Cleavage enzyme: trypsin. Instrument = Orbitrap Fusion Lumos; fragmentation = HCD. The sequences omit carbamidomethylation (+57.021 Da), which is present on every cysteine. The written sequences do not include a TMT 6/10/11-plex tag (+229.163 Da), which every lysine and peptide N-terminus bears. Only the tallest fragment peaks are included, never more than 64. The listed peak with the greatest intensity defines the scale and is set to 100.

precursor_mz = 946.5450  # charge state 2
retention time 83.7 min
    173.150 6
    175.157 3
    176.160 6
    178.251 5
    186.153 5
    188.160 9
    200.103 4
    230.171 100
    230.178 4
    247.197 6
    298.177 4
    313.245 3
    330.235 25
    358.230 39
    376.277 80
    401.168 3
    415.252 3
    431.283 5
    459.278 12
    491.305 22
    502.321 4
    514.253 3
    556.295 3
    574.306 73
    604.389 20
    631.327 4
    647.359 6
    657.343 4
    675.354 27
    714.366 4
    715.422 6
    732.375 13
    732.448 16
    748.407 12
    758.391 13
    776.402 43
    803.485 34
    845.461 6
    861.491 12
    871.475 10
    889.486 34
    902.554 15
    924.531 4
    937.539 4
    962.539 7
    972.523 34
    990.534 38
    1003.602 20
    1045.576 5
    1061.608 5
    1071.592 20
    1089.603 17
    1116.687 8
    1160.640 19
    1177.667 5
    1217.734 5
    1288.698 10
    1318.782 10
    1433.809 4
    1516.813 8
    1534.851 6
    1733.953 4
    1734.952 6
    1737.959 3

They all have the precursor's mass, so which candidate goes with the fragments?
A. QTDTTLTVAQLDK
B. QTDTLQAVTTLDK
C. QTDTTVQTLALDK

Option A. Matching b and y ions: 23 for A, 13 for B and 15 for C.

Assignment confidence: 0.99
Fragment assignments:
200.103	int. AQ
230.171	cleaved tag
330.235	a1
358.230	b1
376.277	y1
431.283	a2
459.278	b2
491.305	y2
556.295	b3-18
574.306	b3
604.389	y3
647.359	a4
657.343	b4-18
675.354	b4
715.422	y4-17
732.448	y4
748.407	a5
758.391	b5-18
776.402	b5
803.485	y5
861.491	a6
871.475	b6-18
889.486	b6
902.554	y6
937.539	p-18^2+
962.539	a7
972.523	b7-18
990.534	b7
1003.602	y7
1061.608	a8
1071.592	b8-18
1089.603	b8
1116.687	y8
1160.640	b9
1217.734	y9
1288.698	b10
1318.782	y10
1433.809	y11
1516.813	b12
1534.851	y12